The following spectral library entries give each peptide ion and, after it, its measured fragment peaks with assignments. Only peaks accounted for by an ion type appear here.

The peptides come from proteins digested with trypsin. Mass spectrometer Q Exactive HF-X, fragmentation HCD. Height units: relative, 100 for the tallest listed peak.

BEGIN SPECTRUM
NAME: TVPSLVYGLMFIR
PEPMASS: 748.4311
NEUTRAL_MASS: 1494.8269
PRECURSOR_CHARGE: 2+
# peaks
120.083 : 4 F immonium;
157.099 : 11 PS-28 internal;
167.083 : 10 PS-18 internal;
173.131 : 58 a2;
175.120 : 7 y1;
183.115 : 3 b2-18;
185.094 : 29 PS internal;
201.126 : 17 b2;
280.169 : 31 b3-18;
298.180 : 48 b3;
397.249 : 31 VPSL internal;
435.277 : 7 y3;
560.314 : 8 PSLVY internal;
566.317 : 9 y4;
648.372 : 40 y11^2;
679.402 : 6 y5;
736.427 : 54 y6;
899.491 : 100 y7;
998.560 : 47 y8;
1111.647 : 24 y9;
1198.675 : 20 y10;
1295.740 : 39 y11
END SPECTRUM
Estimated confidence: 0.99